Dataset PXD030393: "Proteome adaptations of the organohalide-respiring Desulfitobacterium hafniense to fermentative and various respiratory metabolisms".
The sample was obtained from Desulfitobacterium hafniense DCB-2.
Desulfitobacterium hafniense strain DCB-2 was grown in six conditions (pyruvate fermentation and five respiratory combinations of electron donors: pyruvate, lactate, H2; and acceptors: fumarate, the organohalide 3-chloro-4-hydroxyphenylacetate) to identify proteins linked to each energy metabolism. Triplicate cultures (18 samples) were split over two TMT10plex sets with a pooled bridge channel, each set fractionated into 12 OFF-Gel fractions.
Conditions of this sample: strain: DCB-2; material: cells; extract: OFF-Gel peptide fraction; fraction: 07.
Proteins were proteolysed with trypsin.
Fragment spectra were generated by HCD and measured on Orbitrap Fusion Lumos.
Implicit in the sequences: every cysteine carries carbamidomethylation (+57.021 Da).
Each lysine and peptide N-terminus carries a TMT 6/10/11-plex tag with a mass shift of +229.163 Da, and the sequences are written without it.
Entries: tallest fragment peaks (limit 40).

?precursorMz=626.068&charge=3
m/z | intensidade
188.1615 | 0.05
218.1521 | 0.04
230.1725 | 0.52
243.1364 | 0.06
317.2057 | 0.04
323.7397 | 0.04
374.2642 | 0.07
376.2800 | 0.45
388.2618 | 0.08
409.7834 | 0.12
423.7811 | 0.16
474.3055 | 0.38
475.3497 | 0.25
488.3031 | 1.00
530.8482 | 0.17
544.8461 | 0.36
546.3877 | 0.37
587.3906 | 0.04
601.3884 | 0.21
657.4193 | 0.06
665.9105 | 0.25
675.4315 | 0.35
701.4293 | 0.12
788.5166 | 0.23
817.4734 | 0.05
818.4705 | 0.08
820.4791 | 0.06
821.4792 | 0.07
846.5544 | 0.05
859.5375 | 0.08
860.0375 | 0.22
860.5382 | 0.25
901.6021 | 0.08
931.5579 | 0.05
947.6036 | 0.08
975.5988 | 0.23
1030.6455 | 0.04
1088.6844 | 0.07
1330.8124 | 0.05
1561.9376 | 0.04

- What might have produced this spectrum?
  SKTAEILEAVK
Chance of being right: 99%
Runners-up: none found

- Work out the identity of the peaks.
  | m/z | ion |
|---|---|
| 488.3031 | b5^2 |
| 230.1725 | intact tag |
| 376.2800 | y1 |
| 546.3877 | y3 |
| 544.8461 | b6^2 |
| 675.4315 | y4 |
| 665.9105 | b8^2 |
| 475.3497 | y2 |
| 788.5166 | y5 |
| 975.5988 | b5 |
| 601.3884 | b7^2 |
| 423.7811 | b4^2 |
| 701.4293 | b9^2 |
| 388.2618 | b3^2 |
| 901.6021 | y6 |
| 947.6036 | a5 |
| 1088.6844 | b6 |
| 657.4193 | y4-H2O |
| 243.1364 | int. EI |
| 846.5544 | b4 |
| 1330.8124 | b8 |
| 1030.6455 | y7 |
| 317.2057 | b1 |

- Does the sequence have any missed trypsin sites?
  Uncut after K2; total 1.